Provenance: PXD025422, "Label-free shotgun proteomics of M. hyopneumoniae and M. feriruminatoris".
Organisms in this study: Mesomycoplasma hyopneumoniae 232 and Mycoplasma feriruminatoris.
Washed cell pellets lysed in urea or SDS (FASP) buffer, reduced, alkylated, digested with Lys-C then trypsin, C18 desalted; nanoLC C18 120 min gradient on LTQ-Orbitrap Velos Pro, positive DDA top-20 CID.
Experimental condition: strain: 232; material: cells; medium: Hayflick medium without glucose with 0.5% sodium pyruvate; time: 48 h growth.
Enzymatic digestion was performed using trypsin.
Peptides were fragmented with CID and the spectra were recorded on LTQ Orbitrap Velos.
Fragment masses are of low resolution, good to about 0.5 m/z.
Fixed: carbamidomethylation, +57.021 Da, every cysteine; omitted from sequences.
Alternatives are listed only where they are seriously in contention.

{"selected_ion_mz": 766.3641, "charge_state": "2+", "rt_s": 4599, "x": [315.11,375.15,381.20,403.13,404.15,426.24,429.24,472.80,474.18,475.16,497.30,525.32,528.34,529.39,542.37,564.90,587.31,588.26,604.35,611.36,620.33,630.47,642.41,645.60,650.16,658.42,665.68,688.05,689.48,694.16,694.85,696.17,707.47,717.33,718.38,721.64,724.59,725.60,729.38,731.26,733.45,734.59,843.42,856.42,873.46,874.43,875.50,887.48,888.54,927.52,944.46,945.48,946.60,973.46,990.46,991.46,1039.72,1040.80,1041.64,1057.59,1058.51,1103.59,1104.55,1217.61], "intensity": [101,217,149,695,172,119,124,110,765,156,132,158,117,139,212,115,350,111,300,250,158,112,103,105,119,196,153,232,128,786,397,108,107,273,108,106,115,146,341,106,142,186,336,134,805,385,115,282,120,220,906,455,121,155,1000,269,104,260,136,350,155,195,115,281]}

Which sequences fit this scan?
NSLNIFNSNFSM[Oxidation]K
Estimated confidence: very strong

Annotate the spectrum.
[(315.11, "b3"), (381.20, "y3"), (429.24, "b4"), (525.32, "b5-NH3"), (528.34, "y4"), (542.37, "b5"), (642.41, "y5"), (689.48, "b6"), (729.38, "y6"), (843.42, "y7"), (873.46, "b8-NH3"), (874.43, "b8-NH3 M+1"), (973.46, "y8-NH3"), (990.46, "y8"), (991.46, "y8 M+1"), (1103.59, "y9"), (1104.55, "y9 M+1"), (1217.61, "y10")]

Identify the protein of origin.
Isoleucine--tRNA ligase (ileS, Q602B7, Mesomycoplasma hyopneumoniae), residues 8 to 20.

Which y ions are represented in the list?
y3, y4, y5, y6, y7, y8, y9 and y10.

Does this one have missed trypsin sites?
None were missed.